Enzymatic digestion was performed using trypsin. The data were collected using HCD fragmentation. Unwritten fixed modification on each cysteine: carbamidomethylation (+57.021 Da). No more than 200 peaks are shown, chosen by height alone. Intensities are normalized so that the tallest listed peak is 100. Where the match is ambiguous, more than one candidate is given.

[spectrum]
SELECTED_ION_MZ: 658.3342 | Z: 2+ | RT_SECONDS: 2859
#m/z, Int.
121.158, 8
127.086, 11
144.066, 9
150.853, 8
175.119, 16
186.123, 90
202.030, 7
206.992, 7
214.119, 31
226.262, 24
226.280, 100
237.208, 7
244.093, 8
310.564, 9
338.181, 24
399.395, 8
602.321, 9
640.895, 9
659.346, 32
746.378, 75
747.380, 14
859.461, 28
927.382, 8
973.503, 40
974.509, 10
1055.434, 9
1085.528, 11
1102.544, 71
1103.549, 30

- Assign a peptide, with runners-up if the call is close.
  - NVENLSGGELQR, probability 99%

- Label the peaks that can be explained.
  175.12,y(1)
186.12,a(2)
214.12,b(2)
244.09,int(EN)
602.32,y(5)
746.38,y(7)
747.38,y(7) isotope
859.46,y(8)
973.50,y(9)
974.51,y(9) isotope
1085.53,y(10)-NH3
1102.54,y(10)
1103.55,y(10) isotope

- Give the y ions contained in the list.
  y1, y5, y7, y8, y9 and y10.